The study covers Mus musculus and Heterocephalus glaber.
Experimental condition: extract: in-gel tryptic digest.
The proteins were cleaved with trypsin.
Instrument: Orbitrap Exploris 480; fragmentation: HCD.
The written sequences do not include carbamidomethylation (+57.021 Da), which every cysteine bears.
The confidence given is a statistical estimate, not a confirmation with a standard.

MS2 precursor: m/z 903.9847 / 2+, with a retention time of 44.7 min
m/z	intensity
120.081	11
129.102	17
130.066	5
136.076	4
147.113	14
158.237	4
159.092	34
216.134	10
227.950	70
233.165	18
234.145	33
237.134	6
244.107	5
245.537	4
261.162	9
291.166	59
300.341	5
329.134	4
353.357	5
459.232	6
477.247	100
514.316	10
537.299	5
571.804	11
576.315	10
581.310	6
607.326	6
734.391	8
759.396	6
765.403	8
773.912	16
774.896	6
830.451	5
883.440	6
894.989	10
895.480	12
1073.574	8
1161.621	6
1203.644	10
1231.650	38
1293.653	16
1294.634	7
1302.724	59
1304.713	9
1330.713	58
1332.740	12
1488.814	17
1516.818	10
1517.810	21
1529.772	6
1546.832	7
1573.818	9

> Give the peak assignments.
y1 +K = 147.11; y2 +S = 234.15; y3 +G = 291.17; y4 +W = 477.25; y5 +V = 576.32; y7 +SA = 734.39; y12 = 1293.65; y14++ +PR = 773.91; y15++ +L = 830.45; b2 +FL = 261.16; b4 +PR = 514.32; b9 = 1073.57; b9++ = 537.30; b11 +SA = 1231.65; b12 +V = 1330.71; b13 +W = 1516.82; b14 +G = 1573.82; y1-H2O = 129.10; y2-H2O = 216.13; y4-H2O = 459.23; y14-NH3 = 1529.77; y14-NH3++ = 765.40; b10-H2O++ = 571.80; b11-H2O++ = 607.33; a2 = 233.17; a12 = 1302.72; precursor-H2O++ = 894.99; precursor-NH3++ = 895.48; int WG = 244.11; Imm-F = 120.08; Imm-W = 159.09

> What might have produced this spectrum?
{"FLPRPVFSQ[+0.9840]SAVWGSK": "highly likely, 95%"}

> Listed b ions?
b2, b4, b9, b11, b12, b13 and b14.

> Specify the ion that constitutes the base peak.
m/z 477.247 = y4; the last 4 residues (WGSK), charge 1+.